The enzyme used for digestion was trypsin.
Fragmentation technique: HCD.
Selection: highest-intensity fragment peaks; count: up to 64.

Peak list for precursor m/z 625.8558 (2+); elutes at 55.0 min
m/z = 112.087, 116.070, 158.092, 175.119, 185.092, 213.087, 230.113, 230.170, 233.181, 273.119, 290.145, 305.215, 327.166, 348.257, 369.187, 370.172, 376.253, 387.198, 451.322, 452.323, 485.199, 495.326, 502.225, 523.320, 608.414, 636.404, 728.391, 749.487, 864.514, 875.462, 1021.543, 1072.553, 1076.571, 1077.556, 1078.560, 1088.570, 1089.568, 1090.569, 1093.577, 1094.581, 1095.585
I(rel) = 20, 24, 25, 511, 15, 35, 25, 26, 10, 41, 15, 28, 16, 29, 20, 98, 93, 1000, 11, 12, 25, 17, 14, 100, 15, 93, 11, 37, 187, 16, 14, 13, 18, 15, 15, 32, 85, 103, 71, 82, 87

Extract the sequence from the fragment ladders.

Since the precursor at m/z 625.8558 has charge 2+, its neutral mass is 1249.697 Da.

y series (read from the C-terminus; start 19.018, water plus a proton):
y1 175.119: +156.101 = R
y2 290.145: +115.026 = D
y3 387.198: +97.053 = P
y4 502.225: +115.027 = D
y6 728.391: +226.166 = a gap consistent with L/I + L/I
y7 875.462: +147.071 = F
What is left from the last y ion to MH+: 375.24 = A with the terminal +304.21

b ladder, read from the N-terminal end, beginning with a proton (1.007):
b1 376.253: +375.246 = A with the terminal +304.21
b2 523.320: +147.067 = F
b3 636.404: +113.084 = L/I
b4 749.487: +113.083 = L/I
b5 864.514: +115.027 = D
MH+ - H2O - last b ion: 368.18 = a stretch of undetermined residues

(+304.21)-AFLLDPDR is the matched peptide, and its calculated mass is 1249.699 Da. These steps cannot tell L from I.

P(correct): 99%
Peak labels: 112.087 -> imm(R-NH3) | 158.092 -> y1-NH3 | 175.119 -> y1 | 185.092 -> int(DP-CO) | 213.087 -> int(DP) | 273.119 -> y2-NH3 | 290.145 -> y2 | 305.215 -> cleaved tag | 348.257 -> a1 | 369.187 -> y3-H2O | 370.172 -> y3-NH3 | 376.253 -> b1 | 387.198 -> y3 | 485.199 -> y4-NH3 | 495.326 -> a2 | 502.225 -> y4 | 523.320 -> b2 | 608.414 -> a3 | 636.404 -> b3 | 728.391 -> y6 | 749.487 -> b4 | 864.514 -> b5 | 875.462 -> y7